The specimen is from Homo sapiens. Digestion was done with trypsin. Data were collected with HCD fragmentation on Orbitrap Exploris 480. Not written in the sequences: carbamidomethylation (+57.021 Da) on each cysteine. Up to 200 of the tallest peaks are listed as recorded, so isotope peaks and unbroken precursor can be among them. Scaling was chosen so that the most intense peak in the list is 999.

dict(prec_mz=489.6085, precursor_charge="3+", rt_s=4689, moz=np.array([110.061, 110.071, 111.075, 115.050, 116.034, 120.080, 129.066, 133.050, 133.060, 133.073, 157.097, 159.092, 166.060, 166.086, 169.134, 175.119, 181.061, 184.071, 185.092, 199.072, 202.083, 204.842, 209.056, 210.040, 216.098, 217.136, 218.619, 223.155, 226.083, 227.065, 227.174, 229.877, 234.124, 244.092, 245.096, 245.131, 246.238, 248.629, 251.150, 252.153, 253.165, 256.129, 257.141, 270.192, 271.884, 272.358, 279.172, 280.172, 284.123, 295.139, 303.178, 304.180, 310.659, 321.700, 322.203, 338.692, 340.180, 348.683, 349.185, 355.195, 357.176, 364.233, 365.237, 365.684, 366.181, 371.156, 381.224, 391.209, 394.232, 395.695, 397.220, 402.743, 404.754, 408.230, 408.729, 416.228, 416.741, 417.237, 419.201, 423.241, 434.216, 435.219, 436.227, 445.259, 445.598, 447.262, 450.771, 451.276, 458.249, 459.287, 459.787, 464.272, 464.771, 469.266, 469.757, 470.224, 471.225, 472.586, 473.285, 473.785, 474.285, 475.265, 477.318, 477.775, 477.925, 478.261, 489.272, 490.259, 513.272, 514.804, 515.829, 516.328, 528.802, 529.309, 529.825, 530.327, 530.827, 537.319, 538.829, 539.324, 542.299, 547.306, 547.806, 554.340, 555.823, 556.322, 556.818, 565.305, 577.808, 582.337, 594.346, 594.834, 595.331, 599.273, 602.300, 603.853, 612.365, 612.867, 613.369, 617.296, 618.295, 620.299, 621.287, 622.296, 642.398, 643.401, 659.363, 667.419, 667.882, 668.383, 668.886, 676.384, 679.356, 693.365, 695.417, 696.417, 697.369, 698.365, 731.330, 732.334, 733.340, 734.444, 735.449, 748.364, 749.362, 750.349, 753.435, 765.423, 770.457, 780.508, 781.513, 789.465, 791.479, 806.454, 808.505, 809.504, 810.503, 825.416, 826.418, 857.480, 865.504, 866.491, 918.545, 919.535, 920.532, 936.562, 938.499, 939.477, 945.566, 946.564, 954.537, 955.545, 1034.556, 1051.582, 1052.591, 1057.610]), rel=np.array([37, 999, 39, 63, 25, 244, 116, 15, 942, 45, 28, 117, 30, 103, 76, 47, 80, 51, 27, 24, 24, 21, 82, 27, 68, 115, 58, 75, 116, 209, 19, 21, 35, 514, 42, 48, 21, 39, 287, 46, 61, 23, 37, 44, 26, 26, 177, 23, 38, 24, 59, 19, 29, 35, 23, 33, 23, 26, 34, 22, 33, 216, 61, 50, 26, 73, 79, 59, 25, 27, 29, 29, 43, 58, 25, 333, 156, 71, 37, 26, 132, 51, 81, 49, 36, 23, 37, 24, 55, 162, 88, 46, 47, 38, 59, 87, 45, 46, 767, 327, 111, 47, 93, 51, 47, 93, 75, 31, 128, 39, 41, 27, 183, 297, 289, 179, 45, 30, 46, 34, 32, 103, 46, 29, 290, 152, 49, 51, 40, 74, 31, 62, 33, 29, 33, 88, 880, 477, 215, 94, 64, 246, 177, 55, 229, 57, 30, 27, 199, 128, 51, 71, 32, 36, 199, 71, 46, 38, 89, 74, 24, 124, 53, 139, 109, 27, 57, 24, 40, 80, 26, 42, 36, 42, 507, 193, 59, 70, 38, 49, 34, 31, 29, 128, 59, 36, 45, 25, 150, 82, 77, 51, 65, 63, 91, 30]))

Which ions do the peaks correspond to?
[(166.086, "y1 +F"), (279.172, "y2 +L"), (416.228, "y3 +H"), (529.309, "y4 +L"), (642.398, "y5 +L"), (321.700, "y5(2+)"), (770.457, "y6 +Q"), (857.480, "y7 +S"), (954.537, "y8 +P"), (477.775, "y8(2+)"), (555.823, "y9(2+) +R"), (612.365, "y10(2+) +L"), (676.384, "y11(2+) +Q"), (244.092, "b2 +DQ"), (357.176, "b3 +L"), (513.272, "b4 +R"), (257.141, "b4(2+)"), (697.369, "b6 +PS"), (349.185, "b6(2+)"), (825.416, "b7 +Q"), (938.499, "b8 +L"), (469.757, "b8(2+)"), (1051.582, "b9 +L"), (594.834, "b10(2+) +H"), (753.435, "y6-NH3"), (469.266, "y8-NH3(2+)"), (547.306, "y9-NH3(2+)"), (603.853, "y10-NH3(2+)"), (667.882, "y11-NH3(2+)"), (226.083, "b2-H2O"), (227.065, "b2-NH3"), (248.629, "b4-NH3(2+)"), (679.356, "b6-H2O"), (340.180, "b6-H2O(2+)"), (1034.556, "b9-NH3"), (216.098, "a2"), (157.097, "int. PS-CO"), (185.092, "int. PS"), (223.155, "int. LH-CO"), (227.174, "int. LL"), (251.150, "int. LH"), (270.192, "int. LR"), (364.233, "int. LLH"), (477.318, "int. LLHL"), (110.071, "imm H"), (120.080, "imm F"), (111.075, "imm H 13C"), (245.096, "b2 13C"), (252.153, "int. LH 13C"), (280.172, "y2 13C"), (322.203, "y5(2+) 13C"), (365.237, "int. LLH 13C"), (547.806, "y9-NH3(2+) 13C"), (556.322, "y9(2+) 13C"), (595.331, "b10(2+) 13C"), (612.867, "y10(2+) 13C"), (613.369, "y10(2+) 13C2"), (643.401, "y5 13C"), (668.383, "y11-NH3(2+) 13C"), (668.886, "y11-NH3(2+) 13C2"), (826.418, "b7 13C"), (955.545, "y8 13C")]

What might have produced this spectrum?
DQLRPSQLLHLF
Match confidence: 0.99
Alternative assignments: none

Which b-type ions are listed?
b2, b3, b4, b6, b7, b8, b9 and b10.

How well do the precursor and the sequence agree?
The calculated m/z comes out at 489.6087, for an error of -0.3 ppm.

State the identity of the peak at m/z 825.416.
Peak at m/z 825.416, assigned b7: the first 7 residues (DQLRPSQ), charge 1+.

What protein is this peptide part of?
Dysferlin (DYSF, O75923), residues 1694 to 1705.